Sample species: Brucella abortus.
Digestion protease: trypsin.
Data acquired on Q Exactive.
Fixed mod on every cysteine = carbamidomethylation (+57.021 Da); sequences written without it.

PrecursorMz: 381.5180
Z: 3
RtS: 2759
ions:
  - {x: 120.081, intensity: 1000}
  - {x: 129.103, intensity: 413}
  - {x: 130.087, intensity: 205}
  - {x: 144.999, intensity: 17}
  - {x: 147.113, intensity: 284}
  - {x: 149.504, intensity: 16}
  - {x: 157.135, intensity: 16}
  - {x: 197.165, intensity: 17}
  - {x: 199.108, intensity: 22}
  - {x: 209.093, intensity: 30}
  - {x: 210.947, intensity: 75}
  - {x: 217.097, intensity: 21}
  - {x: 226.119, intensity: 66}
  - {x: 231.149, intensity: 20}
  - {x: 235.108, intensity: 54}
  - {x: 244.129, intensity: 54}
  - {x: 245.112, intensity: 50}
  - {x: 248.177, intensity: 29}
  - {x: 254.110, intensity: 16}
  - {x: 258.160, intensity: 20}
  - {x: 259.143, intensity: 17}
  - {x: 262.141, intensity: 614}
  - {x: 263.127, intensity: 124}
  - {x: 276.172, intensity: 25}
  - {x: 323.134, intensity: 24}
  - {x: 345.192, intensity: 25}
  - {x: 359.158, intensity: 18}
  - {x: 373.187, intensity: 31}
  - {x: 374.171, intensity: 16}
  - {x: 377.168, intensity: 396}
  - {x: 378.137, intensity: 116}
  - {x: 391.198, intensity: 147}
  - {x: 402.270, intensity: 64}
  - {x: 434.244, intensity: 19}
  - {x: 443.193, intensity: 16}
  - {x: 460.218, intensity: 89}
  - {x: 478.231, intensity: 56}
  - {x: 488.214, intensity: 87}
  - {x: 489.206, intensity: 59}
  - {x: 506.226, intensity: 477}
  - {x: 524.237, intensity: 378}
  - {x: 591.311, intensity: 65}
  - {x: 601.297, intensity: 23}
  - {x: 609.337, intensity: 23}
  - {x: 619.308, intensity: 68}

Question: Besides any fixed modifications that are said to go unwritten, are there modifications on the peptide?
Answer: No modification to report.

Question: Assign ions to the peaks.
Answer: 147.11: y1; 262.14: y2; 377.17: y3; 524.24: y4; 276.17: b2; 391.20: b3; 506.23: b4; 619.31: b5; 129.10: y1-H2O; 130.09: y1-NH3; 244.13: y2-H2O; 245.11: y2-NH3; 359.16: y3-H2O; 254.11: y4-NH3++; 258.16: b2-H2O; 259.14: b2-NH3; 373.19: b3-H2O; 374.17: b3-NH3; 488.21: b4-H2O; 601.30: b5-H2O; 248.18: a2; 478.23: a4; 591.31: a5; 120.08: imm. F

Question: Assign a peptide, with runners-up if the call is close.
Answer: KFDDLFDDK
Est. probability: 99%